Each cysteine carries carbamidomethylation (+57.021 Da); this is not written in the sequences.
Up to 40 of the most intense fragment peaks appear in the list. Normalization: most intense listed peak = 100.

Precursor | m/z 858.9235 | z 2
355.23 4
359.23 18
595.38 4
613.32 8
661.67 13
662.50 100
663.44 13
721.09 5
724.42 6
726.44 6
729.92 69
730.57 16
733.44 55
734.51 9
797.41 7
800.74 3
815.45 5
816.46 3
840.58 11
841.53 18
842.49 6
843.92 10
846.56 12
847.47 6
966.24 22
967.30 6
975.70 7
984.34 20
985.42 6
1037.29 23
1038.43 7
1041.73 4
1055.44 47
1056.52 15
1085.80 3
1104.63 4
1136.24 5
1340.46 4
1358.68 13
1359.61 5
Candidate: EEPEQEEIAPSLPSR[Label:13C(6)] - 0.90
PTMs: a heavy SILAC label on R15 | Elemental formula: C66[13C]6H115N19O29 | Theoretical neutral mass: 1715.8309 Da | Error: +0.9 ppm | Explained intensity: 69% | Cleavages seen: 6 of 14 | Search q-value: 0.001 | Protein match: Actin-binding protein (ABP1, P15891) | Protein positions: 465-479 | Organism: Saccharomyces cerevisiae | Residues the ladder does not order: P3-Q5, P10-R15
Annotated peaks:
m/z 595.38: b5-H2O
m/z 613.32: b5
m/z 662.50: y6
m/z 663.44: y6 M+1
m/z 721.09: y13-H2O++
m/z 724.42: b6-H2O
m/z 729.92: y13++
m/z 733.44: y7
m/z 734.51: y7 M+1
m/z 846.56: y8
m/z 847.47: y8 M+1
m/z 975.70: y9
m/z 984.34: b8
m/z 985.42: b8 M+1
m/z 1037.29: b9-H2O
m/z 1055.44: b9
m/z 1056.52: b9 M+1
m/z 1104.63: y10

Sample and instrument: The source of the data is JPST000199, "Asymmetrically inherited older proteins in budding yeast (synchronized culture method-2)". Sample: Saccharomyces cerevisiae. Conditions of this sample: run type: fraction series; material: daughter cells; time: one synchronized cell cycle from virgin G1 cells; fraction: 2. The digesting enzyme was trypsin. The instrument was LTQ Orbitrap. The fragment scans are low resolution (about ±0.5 m/z).